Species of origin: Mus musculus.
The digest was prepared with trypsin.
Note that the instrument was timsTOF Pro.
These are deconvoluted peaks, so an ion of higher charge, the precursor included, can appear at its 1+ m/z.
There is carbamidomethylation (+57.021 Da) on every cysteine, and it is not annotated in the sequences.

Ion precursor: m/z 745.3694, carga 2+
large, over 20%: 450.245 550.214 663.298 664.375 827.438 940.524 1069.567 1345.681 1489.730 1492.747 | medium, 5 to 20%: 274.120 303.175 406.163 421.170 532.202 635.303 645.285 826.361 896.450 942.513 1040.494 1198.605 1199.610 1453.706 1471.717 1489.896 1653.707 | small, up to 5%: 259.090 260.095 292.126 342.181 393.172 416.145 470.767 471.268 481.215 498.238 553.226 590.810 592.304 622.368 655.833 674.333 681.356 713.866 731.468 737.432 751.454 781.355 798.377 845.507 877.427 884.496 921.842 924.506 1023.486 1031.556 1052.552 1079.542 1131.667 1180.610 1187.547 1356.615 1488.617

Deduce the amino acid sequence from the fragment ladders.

The precursor has m/z 745.3694 and charge 2+, which gives a neutral mass of 1488.724 Da.

y series (read from the C-terminus; start 19.018, water plus a proton):
y2 303.175: +284.157 = a gap, perhaps Q + R
y3 450.245: +147.070 = F
y? 664.375: +214.130 = a gap, perhaps L/I + T
y? 827.438: +163.063 = Y
y? 940.524: +113.086 = L/I
y? 1069.567: +129.043 = E
y? 1198.605: +129.038 = E
y? 1345.681: +147.076 = F
Difference between MH+ and the last y ion: 144.05 = a gap, perhaps G + S

The b ladder begins at 1.007 (a proton) and is read from the N-terminus:
b? 292.126: +291.119 = a gap, perhaps Q + Y
b? 421.170: +129.044 = E
b? 550.214: +129.044 = E
b? 663.298: +113.084 = L/I
b? 826.361: +163.063 = Y
b? 1040.494: +214.133 = a gap, perhaps L/I + T
b? 1187.547: +147.053 = F
What remains between the final b ion and the whole peptide (MH+, less water)? 284.17 = a gap, perhaps Q + R

The steps fix [144.05]FEELY[214.133]F[284.157], where a mass stands for residues that they leave open. Each L may be isoleucine.

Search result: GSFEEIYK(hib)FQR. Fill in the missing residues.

144.05 = GS (calculated 144.053)
214.133 = K(hib) (calculated 214.132)
284.157 = QR (calculated 284.160)
Whole peptide: calculated 1488.725 Da, measured 1488.724.

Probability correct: 90%
Peak identities: int EE at 259.090; b3-H2O at 274.120; b3 at 292.126; y2 at 303.175; int FEE at 406.163; b4 at 421.170; y3 at 450.245; y6(2+) at 470.767; b5-H2O at 532.202; b5 at 550.214; y8-H2O(2+) at 590.810; a6 at 635.303; b6-H2O at 645.285; b6 at 663.298; y4 at 664.375; b7 at 826.361; y5 at 827.438; y6 at 940.524; b8 at 1040.494; y7 at 1069.567; y8-H2O at 1180.610; b9 at 1187.547; y8 at 1198.605; y9 at 1345.681; parent at 1489.730